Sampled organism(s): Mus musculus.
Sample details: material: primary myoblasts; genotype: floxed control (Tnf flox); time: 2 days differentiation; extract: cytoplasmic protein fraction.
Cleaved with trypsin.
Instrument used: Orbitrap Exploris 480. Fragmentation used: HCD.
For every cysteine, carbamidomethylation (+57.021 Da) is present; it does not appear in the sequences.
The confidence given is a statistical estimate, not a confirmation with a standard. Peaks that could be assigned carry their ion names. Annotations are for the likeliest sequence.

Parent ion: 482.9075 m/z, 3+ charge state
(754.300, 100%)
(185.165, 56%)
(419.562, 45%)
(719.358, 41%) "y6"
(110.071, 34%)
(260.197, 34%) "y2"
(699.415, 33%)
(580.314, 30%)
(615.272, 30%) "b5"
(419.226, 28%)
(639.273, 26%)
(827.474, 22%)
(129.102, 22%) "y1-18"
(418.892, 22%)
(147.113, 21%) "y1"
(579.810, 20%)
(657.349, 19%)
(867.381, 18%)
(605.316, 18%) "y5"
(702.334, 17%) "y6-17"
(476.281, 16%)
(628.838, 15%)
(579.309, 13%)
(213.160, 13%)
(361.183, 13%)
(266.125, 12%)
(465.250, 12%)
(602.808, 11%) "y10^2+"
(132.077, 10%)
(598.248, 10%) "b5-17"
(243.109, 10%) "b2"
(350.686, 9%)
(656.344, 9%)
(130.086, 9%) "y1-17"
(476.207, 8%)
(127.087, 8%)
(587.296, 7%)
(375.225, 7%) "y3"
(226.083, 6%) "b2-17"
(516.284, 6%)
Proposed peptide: NQKDEINETDLK
Confidence in the match: 99%
Lower-ranked matches: none in contention
Mods: none | Chemical formula: C59H99N17O25 | Mass error: +0.6 ppm | Bonds covered: 7 of 11 | Organism: Mus musculus | Residues the ladder does not order: N1-Q2, K3-E5, E8-T9